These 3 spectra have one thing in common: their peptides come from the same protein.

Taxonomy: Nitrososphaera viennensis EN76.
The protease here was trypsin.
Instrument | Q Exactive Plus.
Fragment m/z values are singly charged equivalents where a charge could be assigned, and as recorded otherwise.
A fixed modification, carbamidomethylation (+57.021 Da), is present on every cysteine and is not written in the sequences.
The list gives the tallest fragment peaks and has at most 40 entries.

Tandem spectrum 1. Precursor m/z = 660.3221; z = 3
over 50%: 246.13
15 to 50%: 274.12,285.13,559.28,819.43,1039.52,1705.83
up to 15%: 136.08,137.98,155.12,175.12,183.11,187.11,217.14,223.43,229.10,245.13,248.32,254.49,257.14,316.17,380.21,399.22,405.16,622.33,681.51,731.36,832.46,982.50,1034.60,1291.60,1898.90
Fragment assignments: y1 = 175.12, y5 = 559.28, y7 = 819.43, y8 = 982.50, y9 = 1039.52, y11 = 1291.60, y13^2+ = 731.36, y15 = 1705.83, b2 = 274.12, b3 = 405.16, a2 = 246.13, internal-LM-CO = 217.14, internal-LM = 245.13, internal-MLA = 316.17, internal-LAVD = 399.22, immonium Y = 136.08
Ranking: {"CLMLAVDHGYFLGPTER": 0.99}

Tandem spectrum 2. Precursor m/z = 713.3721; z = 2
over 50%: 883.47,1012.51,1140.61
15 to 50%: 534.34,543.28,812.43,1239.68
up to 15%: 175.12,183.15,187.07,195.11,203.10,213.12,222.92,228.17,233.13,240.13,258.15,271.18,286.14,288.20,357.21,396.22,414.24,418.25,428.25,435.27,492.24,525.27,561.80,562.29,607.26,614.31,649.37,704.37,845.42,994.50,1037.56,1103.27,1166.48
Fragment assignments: y1 = 175.12, y2 = 288.20, y3 = 435.27, y4 = 534.34, y5 = 649.37, y6 = 812.43, y7 = 883.47, y8 = 1012.51, y9 = 1140.61, y10 = 1239.68, b2 = 187.07, b3 = 286.14, b4 = 414.24, b5 = 543.28, y2-NH3 = 271.18, y3-NH3 = 418.25, y8-H2O = 994.50, y9-H2O^2+ = 561.80, y9-NH3^2+ = 562.29, b4-H2O = 396.22, b5-H2O = 525.27, a3 = 258.15, precursor-H2O^2+ = 704.37, internal-VK = 228.17, internal-VKE = 357.21, internal-VKEA = 428.25, internal-KEAY = 492.24
Ranking: {"ADVKEAYDVFLR": 0.99}

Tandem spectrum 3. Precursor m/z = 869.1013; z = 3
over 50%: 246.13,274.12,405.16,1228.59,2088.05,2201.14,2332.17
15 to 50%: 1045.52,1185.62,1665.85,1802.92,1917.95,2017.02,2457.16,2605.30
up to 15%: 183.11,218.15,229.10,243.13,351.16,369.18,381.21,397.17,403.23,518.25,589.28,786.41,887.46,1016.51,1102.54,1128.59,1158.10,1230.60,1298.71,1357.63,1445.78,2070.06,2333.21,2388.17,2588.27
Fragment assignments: y2 = 218.15, y4 = 403.23, y10 = 1128.59, y11 = 1185.62, y12 = 1298.71, y13 = 1445.78, y15 = 1665.85, y16 = 1802.92, y17 = 1917.95, y18 = 2017.02, y19 = 2088.05, y20 = 2201.14, y21 = 2332.17, b2 = 274.12, b3 = 405.16, b4 = 518.25, b5 = 589.28, a2 = 246.13, precursor = 2605.30, internal-LE = 243.13
Ranking: {"CLMLAVDHGYFLGPTERLENAAK": 0.99}

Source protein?
Putative aldolase LsrF (lsrF, A0A060HEH8).

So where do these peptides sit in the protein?
CLMLAVDHGYFLGPTER (20-36), CLMLAVDHGYFLGPTERLENAAK (20-42), ADVKEAYDVFLR (246-257).

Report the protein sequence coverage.
A total of 35 of 281 residues (12%).